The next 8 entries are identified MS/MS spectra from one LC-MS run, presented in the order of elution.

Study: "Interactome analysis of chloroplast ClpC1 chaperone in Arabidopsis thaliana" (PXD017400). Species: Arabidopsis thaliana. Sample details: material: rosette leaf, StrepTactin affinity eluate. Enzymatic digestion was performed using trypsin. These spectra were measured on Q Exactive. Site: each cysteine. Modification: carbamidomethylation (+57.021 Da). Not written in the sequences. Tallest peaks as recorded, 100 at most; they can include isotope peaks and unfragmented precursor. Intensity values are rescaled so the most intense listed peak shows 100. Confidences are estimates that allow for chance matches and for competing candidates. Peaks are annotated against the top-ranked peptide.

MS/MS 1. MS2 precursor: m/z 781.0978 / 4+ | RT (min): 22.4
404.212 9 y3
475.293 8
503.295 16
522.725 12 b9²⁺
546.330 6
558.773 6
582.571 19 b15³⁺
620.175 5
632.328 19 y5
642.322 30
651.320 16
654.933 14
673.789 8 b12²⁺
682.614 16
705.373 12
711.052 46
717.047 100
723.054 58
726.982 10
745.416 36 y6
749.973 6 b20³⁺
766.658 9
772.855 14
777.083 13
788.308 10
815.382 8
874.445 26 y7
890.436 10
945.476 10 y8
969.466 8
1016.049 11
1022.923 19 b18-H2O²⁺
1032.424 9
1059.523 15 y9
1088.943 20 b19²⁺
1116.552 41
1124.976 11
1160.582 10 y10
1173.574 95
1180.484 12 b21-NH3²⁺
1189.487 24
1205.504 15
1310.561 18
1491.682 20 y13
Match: HFGKDQESDTSNFHDSETNAELEVQEK
Estimated confidence: strong, 90%
Other possibilities: none in contention
Mass error: +2.4 ppm
Backbone bonds with an ion: 11 of 26
Neutral mass: 3120.362 Da
Order taken from the database: H1-D9, T10-N12, F13-H14, S16-E17, E23-V24, Q25-K27

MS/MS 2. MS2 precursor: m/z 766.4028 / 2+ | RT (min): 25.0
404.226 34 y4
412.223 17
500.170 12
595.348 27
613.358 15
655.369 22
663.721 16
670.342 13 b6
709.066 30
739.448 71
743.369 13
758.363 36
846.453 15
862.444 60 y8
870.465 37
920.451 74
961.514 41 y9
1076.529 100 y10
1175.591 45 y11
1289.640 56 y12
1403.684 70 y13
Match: KNNVDVVIMDTAGR
Estimated confidence: very strong, 99%
Other possibilities: none in contention
Mass error: +5.6 ppm
Backbone bonds with an ion: 7 of 13
Neutral mass: 1530.791 Da
Order taken from the database: V7-D10, T11-R14

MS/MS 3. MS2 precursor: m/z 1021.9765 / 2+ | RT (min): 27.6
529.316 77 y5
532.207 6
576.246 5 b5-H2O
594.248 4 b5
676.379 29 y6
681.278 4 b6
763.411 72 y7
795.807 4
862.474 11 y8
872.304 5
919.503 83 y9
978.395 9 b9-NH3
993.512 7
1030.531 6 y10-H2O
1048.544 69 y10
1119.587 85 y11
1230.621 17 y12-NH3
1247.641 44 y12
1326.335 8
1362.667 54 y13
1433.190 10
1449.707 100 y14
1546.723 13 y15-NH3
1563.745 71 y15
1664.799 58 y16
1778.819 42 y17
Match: TYNTNSDQAEGVSFPVASR
Estimated confidence: very strong, 99%
Other possibilities: none in contention
Mass error: +2.1 ppm
Backbone bonds with an ion: 13 of 18
Neutral mass: 2041.938 Da
Order taken from the database: T1-Y2, P15-R19

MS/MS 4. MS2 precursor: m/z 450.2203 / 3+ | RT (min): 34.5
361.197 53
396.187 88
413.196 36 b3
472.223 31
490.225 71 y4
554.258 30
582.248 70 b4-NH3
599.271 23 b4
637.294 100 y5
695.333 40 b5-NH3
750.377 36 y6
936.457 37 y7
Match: QFHWLFEDAR
Estimated confidence: strong, 90%
Other possibilities: none in contention
Mass error: +2.3 ppm
Backbone bonds with an ion: 4 of 9
Neutral mass: 1347.639 Da
Order taken from the database: Q1-H3, E7-R10

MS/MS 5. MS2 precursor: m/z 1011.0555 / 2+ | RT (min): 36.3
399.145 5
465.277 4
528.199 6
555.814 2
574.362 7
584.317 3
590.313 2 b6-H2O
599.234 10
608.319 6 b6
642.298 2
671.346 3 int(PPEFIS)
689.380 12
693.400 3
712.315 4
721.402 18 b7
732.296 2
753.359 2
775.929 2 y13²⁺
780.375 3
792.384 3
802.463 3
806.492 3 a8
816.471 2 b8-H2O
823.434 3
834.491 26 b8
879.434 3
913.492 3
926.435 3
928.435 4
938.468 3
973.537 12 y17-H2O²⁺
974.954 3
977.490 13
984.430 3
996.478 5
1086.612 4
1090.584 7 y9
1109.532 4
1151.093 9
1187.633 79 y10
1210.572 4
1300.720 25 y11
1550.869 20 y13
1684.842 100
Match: GVQSVHLLPPEFISEQLK
Estimated confidence: strong, 90%
Other possibilities: none in contention
Mass error: -1.4 ppm
Backbone bonds with an ion: 5 of 17
Neutral mass: 2020.096 Da
Order taken from the database: G1-V5, P10-K18

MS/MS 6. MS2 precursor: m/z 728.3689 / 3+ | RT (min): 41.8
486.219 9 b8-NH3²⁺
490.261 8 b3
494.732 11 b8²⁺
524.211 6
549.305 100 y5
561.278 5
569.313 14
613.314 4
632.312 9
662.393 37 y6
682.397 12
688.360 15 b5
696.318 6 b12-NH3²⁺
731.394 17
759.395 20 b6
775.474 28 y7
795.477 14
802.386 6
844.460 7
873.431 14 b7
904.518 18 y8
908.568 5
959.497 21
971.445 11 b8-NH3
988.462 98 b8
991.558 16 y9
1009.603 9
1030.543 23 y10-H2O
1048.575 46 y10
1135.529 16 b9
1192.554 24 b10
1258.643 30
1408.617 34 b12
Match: WRFPTANDFGSEIIPFSAK
Estimated confidence: very strong, 98%
Other possibilities: none in contention
Mass error: +0.1 ppm
Backbone bonds with an ion: 11 of 18
Neutral mass: 2182.085 Da
Order taken from the database: W1-F3, P4-T5, P15-K19
Likely also present: VVDLADIVANNWK (2+, m/z 728.89): y4 561.278, y5 632.312, y8 959.497, y11 1258.643

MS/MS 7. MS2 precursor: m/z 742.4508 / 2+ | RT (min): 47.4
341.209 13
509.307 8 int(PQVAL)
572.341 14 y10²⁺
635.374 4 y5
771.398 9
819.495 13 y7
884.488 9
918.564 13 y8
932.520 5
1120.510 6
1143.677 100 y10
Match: NIIPQVALFDLLK
Estimated confidence: strong, 90%
Other possibilities: none in contention
Mass error: +4.1 ppm
Backbone bonds with an ion: 4 of 12
Neutral mass: 1482.887 Da
Order taken from the database: N1-I3, P4-Q5, A7-L8, F9-K13

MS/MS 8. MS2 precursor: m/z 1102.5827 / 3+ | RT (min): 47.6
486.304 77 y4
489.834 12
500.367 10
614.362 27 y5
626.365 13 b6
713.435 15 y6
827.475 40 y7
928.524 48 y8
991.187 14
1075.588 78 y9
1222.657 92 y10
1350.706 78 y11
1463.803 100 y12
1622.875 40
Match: AKNQALLQMQDVSSAVSALQFFTNVQPTIR
Estimated confidence: strong, 90%
Other possibilities: none in contention
Mass error: +0.7 ppm
Backbone bonds with an ion: 10 of 29
Neutral mass: 3304.726 Da
Order taken from the database: A1-L6, L7-A18, P27-R30